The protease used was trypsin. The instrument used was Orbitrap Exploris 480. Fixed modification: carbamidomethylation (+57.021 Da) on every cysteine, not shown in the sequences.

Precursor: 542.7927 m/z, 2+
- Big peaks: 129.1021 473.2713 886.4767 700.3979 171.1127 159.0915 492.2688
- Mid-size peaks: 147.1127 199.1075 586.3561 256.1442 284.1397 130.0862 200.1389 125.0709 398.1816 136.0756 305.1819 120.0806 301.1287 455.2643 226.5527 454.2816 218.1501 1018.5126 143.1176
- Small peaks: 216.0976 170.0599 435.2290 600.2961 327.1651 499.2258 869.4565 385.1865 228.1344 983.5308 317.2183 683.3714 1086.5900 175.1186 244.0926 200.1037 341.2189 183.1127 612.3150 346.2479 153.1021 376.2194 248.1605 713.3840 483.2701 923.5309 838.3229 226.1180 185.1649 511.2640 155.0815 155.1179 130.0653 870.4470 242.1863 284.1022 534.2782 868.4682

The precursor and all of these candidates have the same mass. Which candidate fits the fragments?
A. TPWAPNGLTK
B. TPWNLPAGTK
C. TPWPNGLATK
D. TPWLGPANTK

TPWNLPAGTK (B). How many b and y ions does each candidate match? 8 for A, 14 for B, 8 for C and 8 for D.

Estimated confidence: secure
Fragment assignments: 147.1127 (y1), 248.1605 (y2), 305.1819 (y3), 376.2194 (y4), 473.2713 (y5), 586.3561 (y6), 700.3979 (y7), 886.4767 (y8), 983.5308 (y9), 492.2688 (y9(2+)), 199.1075 (b2), 385.1865 (b3), 499.2258 (b4), 612.3150 (b5), 129.1021 (y1-18), 130.0862 (y1-17), 455.2643 (y5-18), 228.1344 (y5-18(2+)), 683.3714 (y7-17), 868.4682 (y8-18), 869.4565 (y8-17), 435.2290 (y8-17(2+)), 171.1127 (a2), 534.2782 (p-17(2+)), 226.1180 (int(PAG)), 256.1442 (int(PW-28)), 284.1397 (int(PW)), 301.1287 (int(WN)), 327.1651 (int(PAGT)), 398.1816 (int(PWN)), 511.2640 (int(PWNL)), 159.0915 (imm W)